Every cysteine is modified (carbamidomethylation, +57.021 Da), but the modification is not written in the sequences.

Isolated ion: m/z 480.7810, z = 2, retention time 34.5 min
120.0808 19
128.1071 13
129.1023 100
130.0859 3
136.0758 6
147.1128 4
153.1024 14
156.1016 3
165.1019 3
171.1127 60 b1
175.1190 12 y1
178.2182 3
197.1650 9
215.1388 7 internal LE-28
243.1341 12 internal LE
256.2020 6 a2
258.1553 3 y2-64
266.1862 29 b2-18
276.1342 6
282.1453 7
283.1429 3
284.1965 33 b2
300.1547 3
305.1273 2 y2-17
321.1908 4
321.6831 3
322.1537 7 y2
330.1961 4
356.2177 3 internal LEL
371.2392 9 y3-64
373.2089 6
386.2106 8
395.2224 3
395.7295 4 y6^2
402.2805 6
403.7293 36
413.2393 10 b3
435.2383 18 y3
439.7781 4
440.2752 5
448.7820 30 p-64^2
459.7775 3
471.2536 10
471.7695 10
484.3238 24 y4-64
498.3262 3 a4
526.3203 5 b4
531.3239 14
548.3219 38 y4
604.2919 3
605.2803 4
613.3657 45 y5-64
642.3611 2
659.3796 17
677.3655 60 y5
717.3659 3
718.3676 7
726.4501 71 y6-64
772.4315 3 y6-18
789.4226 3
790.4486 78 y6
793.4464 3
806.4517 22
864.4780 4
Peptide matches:
  [Acetyl]-KLELIM[Oxidation]R | probable, 90%
Mods: acetylation on the N-terminus and oxidation on M6 | Molecular formula: C42H77N11O12S | Precursor mass error: +0.1 ppm | Matched intensity: 60% | Bond coverage: 6 of 6 | Residues the ladder does not order: none

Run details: Synthetic tryptic peptide pools, 1 h LC gradient, Orbitrap Fusion Lumos, DDA with HCD, ion trap CID, ETD fragmentation methods. Sample conditions: run type: standard; material: synthetic tryptic peptide pool. MS2 fragmentation method: HCD. Source: synthetic peptides.